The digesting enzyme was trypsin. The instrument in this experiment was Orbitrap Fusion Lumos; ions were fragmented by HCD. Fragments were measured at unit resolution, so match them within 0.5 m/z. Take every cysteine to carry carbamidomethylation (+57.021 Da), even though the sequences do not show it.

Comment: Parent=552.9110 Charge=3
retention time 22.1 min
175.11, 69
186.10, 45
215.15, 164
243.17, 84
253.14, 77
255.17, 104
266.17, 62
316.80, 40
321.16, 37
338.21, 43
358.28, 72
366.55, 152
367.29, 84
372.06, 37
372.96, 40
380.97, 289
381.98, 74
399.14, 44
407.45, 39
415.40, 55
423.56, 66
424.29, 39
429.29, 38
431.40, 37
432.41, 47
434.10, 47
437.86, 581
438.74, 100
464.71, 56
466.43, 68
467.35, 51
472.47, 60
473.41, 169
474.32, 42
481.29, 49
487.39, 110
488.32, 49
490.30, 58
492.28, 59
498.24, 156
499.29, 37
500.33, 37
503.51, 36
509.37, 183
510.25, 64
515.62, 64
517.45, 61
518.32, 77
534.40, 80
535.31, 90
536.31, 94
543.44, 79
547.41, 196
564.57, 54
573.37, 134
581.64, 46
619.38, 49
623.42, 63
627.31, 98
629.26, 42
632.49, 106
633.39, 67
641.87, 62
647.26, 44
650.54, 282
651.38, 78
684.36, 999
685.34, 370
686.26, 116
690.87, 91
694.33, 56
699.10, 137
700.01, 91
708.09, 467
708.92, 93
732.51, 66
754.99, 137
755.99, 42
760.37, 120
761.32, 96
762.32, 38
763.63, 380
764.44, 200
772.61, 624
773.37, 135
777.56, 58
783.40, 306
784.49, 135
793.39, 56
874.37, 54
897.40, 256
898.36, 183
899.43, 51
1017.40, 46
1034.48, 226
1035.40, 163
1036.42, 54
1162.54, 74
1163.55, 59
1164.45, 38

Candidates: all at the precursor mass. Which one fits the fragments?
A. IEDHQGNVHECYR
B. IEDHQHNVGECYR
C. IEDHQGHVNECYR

IEDHQHNVGECYR, option B. Per candidate, the matched b and y ions number 17 for A, 23 for B and 15 for C.

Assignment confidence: very strong
Ion assignments: y5 at 684.36; y12 2+ at 772.61; b7 2+ at 437.86; y11 2+ at 708.09; y5 13C at 685.34; y6 at 783.40; b6 2+ at 380.97; y10 2+ at 650.54; y7 at 897.40; y8 at 1034.48; y7 13C at 898.36; a2 at 215.15; y8 13C at 1035.40; y3 at 498.24; y6 13C at 784.49; b6 at 760.37; b8 2+ at 487.39; y4 at 627.31; b2 at 243.17; y9 at 1162.54; b3 at 358.28; y1 at 175.11; b5 at 623.42; y9 13C at 1163.55; b7 at 874.37; y2 at 338.21; y3 13C at 499.29; y2-NH3 at 321.16